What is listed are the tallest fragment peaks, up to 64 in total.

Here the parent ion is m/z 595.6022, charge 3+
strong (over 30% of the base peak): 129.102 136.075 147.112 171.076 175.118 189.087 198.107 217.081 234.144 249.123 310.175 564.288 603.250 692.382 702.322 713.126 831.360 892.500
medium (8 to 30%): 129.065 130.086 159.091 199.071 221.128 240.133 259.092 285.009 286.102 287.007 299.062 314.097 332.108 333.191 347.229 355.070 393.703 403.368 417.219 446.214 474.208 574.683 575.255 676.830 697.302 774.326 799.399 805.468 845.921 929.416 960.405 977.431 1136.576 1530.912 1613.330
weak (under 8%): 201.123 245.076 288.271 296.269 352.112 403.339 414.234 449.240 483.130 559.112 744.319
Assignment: TDSESEDESLKFNQR, 0.99
Mods: none; Calculated monoisotopic mass: 1783.7861 Da; Precursor mass error: -0.7 ppm; Explained intensity: 29%; Cleavages seen: 9 of 14; Residues the ladder does not order: T1-D2, S3-E4, S5-E6, D7-E8, N13-Q14
Explained peaks: 175.12 y1; 189.09 a2; 199.07 b2-H2O; 217.08 b2; 286.10 b3-H2O; 314.10 internal DSE-H2O; 332.11 internal DSE; 417.22 y3; 564.29 y4; 676.83 y11++; 692.38 y5; 805.47 y6; 892.50 y7; 1136.58 y9

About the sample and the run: Taxonomy: Schistosoma mansoni. Sample conditions: material: esophageal fragment of adult worm; time: adult, 45 days after mouse infection. The peptides come from proteins digested with trypsin. Instrument = Q Exactive HF.